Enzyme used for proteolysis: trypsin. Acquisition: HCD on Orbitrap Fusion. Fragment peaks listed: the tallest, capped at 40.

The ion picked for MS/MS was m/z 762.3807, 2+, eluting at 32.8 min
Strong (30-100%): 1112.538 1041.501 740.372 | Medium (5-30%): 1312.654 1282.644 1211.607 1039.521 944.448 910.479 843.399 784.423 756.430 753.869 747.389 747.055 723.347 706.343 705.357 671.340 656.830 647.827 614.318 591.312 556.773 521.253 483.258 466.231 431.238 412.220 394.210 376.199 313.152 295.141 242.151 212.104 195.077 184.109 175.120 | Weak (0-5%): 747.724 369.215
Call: NPTVAPTHDVTTDR (0.90)
Modified residues: none | Chemical formula: C63H102N20O24 | Calculated monoisotopic mass: 1522.7376 Da | Precursor error: +6.1 ppm | Backbone bonds with an ion: 10 of 13 | Residues the ladder does not order: V10-D13
Peak assignments:
mz,ion
175.12,y1
184.11,a2
195.08,b2-NH3
212.10,b2
295.14,b3-H2O
313.15,b3
369.22,internal-PTVA
394.21,b4-H2O
412.22,b4
466.23,b5-NH3
483.26,b5
521.25,y9++
556.77,y10++
591.31,y5
647.83,y12-H2O++
656.83,y12++
705.36,y13++
706.34,y6
753.87,p-NH3++
843.40,y7
944.45,y8
1041.50,y9
1112.54,y10
1211.61,y11
1312.65,y12